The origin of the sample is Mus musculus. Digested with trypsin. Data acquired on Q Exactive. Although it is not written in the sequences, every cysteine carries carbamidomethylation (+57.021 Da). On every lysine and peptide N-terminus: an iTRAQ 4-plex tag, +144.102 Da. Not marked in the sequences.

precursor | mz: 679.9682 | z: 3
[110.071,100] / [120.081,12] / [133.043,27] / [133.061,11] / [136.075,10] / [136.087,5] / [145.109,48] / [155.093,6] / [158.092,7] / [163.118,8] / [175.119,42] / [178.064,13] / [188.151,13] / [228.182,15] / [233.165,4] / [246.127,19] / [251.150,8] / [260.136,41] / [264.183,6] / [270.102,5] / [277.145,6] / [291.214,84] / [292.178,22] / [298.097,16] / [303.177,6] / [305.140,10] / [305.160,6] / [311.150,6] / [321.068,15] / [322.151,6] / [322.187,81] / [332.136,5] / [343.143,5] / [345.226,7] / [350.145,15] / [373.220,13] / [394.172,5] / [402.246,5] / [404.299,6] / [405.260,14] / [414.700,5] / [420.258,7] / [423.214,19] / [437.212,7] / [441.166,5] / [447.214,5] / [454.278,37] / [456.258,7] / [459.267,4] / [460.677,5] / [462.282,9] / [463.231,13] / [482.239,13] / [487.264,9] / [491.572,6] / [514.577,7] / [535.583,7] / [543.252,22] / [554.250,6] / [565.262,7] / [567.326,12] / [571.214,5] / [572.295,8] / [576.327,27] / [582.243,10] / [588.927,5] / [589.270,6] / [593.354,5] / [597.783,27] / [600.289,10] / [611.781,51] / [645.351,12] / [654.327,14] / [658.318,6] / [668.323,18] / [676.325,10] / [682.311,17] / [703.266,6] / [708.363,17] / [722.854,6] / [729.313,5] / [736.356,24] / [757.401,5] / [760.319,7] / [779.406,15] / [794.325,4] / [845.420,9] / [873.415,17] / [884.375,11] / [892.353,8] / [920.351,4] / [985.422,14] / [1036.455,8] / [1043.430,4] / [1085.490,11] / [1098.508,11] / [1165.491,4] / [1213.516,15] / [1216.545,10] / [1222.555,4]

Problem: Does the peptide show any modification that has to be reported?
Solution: Modifications to report: none.

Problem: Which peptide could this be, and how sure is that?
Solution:
1. FIGNCHPDHLHCCIN (confidence 99%)

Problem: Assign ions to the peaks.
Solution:
110.071 immonium H
120.081 immonium F
133.043 immonium C(cam)
133.061 y1
145.109 whole tag
264.183 a1
292.178 b1
350.145 HPD internal
405.260 b2
437.212 b6++
462.282 b3
463.231 PDHL internal
543.252 b8++
571.214 LHCC internal
576.327 b4
600.289 PDHLH internal
611.781 b9++
668.323 b10++
703.266 y5
708.363 a5
736.356 b5
760.319 PDHLHC internal
845.420 a6
873.415 b6
1085.490 b8
1165.491 y9
1222.555 b9

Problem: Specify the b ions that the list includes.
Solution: b1, b2, b3, b4, b5, b6, b8, b9 and b10.

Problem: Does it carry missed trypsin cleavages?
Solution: It has none.